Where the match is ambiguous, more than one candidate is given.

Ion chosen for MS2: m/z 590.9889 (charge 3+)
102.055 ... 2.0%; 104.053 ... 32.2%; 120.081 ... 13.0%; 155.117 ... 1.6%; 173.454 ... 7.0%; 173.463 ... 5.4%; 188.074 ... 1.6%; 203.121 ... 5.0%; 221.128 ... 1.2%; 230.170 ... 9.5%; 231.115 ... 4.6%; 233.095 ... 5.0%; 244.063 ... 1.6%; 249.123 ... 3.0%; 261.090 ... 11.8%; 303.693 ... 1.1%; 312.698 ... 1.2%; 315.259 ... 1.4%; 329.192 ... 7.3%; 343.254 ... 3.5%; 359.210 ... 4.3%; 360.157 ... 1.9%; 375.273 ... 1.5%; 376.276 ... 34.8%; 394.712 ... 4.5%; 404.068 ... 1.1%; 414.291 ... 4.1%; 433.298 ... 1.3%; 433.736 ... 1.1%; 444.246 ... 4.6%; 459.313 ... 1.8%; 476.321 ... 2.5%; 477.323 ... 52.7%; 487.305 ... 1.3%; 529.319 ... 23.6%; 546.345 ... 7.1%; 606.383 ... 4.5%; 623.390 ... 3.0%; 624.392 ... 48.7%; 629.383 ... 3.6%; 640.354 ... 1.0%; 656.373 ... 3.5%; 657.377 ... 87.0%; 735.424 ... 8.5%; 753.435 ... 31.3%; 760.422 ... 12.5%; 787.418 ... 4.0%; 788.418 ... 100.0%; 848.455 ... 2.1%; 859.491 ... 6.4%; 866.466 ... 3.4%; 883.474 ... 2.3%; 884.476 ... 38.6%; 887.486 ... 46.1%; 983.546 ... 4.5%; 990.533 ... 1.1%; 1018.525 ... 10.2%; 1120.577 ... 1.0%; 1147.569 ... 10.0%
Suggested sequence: (tmt)-LADQMVMEFTK(tmt) (confidence 99%)
Modifications: a TMT 6/10/11-plex tag on the N-terminus and a TMT 6/10/11-plex tag on K11 | Formula: C73[13C]8H133N15[15N]2O22S2 | Mass error: -0.7 ppm | Explained intensity: 90% | Bond coverage: 10 of 10 | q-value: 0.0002 | Protein: Cilia- and flagella-associated protein 45 (CFAP45, Q9UL16) | Position in protein: 335-345 | Order not fixed by the main ion series: none
Assignments:
y(1)	376.28
y(2)	477.32
y(3)	624.39
y(3)++	312.70
y(4)	753.44
y(5)	884.48
y(6)	983.55
b(1)	343.25
b(2)	414.29
b(3)	529.32
b(4)	657.38
b(5)	788.42
b(6)	887.49
b(7)	1018.53
b(8)	1147.57
y(2)-H2O	459.31
y(3)-H2O	606.38
y(3)-H2O++	303.69
y(4)-H2O	735.42
y(5)-H2O	866.47
y(5)-H2O++	433.74
b(4)-NH3	640.35
a(1)	315.26
a(4)	629.38
a(5)	760.42
a(6)	859.49
a(7)	990.53
MV-CO internal	203.12
FT-CO internal	221.13
MV internal	231.12
ME-CO internal	233.10
FT internal	249.12
ME internal	261.09
VME internal	360.16
imm(E)	102.06
imm(M)	104.05
imm(F)	120.08
cleaved tag	230.17

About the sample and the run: The sample was obtained from Homo sapiens. The protease used was trypsin. Acquisition details: instrument Orbitrap Fusion, fragmentation HCD.